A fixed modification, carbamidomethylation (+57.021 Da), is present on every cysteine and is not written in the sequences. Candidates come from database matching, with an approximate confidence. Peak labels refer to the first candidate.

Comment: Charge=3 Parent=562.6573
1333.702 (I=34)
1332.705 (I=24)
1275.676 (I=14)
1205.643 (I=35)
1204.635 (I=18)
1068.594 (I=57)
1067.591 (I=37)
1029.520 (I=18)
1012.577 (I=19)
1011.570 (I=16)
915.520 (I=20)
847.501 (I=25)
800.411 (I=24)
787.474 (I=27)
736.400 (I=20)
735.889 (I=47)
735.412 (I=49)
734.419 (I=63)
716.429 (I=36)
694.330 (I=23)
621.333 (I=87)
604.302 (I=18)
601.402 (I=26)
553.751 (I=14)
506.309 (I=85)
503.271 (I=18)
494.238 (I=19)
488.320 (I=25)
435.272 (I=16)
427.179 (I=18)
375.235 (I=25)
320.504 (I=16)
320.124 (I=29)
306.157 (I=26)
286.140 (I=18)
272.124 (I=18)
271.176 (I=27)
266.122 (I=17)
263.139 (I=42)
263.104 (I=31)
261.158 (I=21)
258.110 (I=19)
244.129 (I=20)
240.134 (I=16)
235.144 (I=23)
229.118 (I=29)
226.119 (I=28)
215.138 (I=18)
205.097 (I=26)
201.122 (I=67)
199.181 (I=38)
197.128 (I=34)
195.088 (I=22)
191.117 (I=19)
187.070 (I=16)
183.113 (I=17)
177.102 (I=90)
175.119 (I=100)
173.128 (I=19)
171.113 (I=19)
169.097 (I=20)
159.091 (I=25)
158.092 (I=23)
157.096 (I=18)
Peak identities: [(175.119, "y1"), (375.235, "y3"), (488.320, "y4"), (601.402, "y5"), (716.429, "y6"), (787.474, "y7"), (915.520, "y9"), (1012.577, "y10"), (263.139, "b2"), (158.092, "y1-NH3"), (235.144, "a2")]
Match: VYLIGAGPGAADLITVR, secure, 99%
Modifications: none
Formula: C77H128N20O22
Mass error: -0.7 ppm
Intensity explained: 19%
Bond coverage: 9 of 16
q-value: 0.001
Protein: uroporphyrinogen-III C-methyltransferase (cysG, Q1LJJ2)
Protein's organism: Cupriavidus metallidurans
Measured neutral mass: 1684.950 Da
Residues whose order the peaks leave open: V1-Y2, L3-G7, G9-A10, T15-V16
Likely interfering peptide: AGFDGVEVHGAHGYLLDAFLR [z=4] - y3 435.272, y4 506.309, y5 621.333, y6 734.419, y7 847.501, y9 1067.591, y11 1275.676, y12 1332.705

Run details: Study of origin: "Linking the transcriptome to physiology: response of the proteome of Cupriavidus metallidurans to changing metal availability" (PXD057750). Species of origin: Cupriavidus metallidurans CH34. Experimental condition: medium: Tris-buffered mineral salt medium with sodium gluconate. Enzyme: trypsin. Acquired on Orbitrap Exploris 480 with HCD.